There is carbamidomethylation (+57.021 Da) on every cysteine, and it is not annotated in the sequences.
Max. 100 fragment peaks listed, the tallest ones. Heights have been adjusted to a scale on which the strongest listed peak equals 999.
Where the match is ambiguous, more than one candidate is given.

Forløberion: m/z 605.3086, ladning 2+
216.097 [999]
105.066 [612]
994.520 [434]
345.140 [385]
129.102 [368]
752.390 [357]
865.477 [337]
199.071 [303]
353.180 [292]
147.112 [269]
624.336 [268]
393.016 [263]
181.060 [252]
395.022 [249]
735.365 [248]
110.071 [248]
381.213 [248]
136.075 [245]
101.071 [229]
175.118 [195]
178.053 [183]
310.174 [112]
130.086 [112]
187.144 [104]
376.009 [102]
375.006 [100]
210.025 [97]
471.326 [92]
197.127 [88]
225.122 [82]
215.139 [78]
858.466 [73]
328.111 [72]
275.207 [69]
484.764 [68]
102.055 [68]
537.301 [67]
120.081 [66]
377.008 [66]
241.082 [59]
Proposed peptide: SQELQSGVAYK (0.99)
PTMs: none
Chemical formula: C52H84N14O19
Calculated mass: 1208.6037 Da
Explained intensity: 60%
Bonds covered: 8 of 10
Protein match: Nebulin-related-anchoring protein (NRAP, Q86VF7)
Protein positions: 742-752
Species: Homo sapiens
Order taken from the database: S1-Q2, G7-V8
Peak identities:
* 147.11 = y1
* 310.17 = y2
* 381.21 = y3
* 537.30 = y5
* 624.34 = y6
* 752.39 = y7
* 865.48 = y8
* 994.52 = y9
* 216.10 = b2
* 345.14 = b3
* 129.10 = y1-H2O
* 130.09 = y1-NH3
* 735.37 = y7-NH3
* 199.07 = b2-NH3
* 328.11 = b3-NH3
* 101.07 = imm(Q)
* 102.06 = imm(E)
* 136.08 = imm(Y)

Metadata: The study's record names Homo sapiens and Mus musculus. Sample conditions: material: iPSC-derived cardiomyocytes; time: day 105 of differentiation; extract: mitochondria-enriched protein extract. Digestion enzyme: trypsin. Analysis was carried out on Q Exactive.